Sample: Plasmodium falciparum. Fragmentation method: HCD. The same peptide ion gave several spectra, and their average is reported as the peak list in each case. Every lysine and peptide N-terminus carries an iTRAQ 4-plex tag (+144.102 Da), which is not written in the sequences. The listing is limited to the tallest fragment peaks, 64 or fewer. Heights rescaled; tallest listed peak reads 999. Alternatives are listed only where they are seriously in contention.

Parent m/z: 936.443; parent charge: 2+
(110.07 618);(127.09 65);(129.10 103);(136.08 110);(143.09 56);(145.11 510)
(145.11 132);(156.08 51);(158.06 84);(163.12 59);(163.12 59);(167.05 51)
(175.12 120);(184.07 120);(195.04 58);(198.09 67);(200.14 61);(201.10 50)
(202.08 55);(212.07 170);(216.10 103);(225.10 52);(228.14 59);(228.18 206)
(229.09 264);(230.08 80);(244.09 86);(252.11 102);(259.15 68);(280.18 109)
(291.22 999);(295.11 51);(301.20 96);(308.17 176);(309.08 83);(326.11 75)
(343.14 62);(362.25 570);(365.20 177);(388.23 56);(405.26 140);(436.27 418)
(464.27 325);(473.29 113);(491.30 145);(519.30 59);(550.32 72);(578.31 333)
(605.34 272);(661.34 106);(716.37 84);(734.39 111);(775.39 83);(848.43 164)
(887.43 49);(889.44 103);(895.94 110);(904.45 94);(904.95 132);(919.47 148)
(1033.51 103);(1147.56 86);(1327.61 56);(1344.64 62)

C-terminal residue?
Lysine, i.e. K.

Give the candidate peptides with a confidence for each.
YGVNM(ox)NNANENEAK 99%

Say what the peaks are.
y1 (291.22), y2 (362.25), y3 (491.30), y4 (605.34), y5 (734.39), y6 (848.43), y7 (919.47), y8 (1033.51), y9 (1147.56), b1 (308.17), b2 (365.20), b3 (464.27), b4 (578.31), y3-18 (473.29), y5-18 (716.37), y11-64 (1344.64), b5-64 (661.34), b6-64 (775.39), b7-64 (889.44), a1 (280.18), a3 (436.27), a4 (550.32), prec-64(2+) (904.45), NN-28 internal (201.10), NE-28 internal (216.10), NN internal (229.09), NE internal (244.09), Y immonium (136.08), whole tag (145.11), prec-64(2+) isotope (904.95)

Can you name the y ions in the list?
y1, y2, y3, y4, y5, y6, y7, y8 and y9.

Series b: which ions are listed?
b1, b2, b3 and b4.

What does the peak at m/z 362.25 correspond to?
mz=362.25; ion=y2; description=the last 2 residues (AK), charge 1+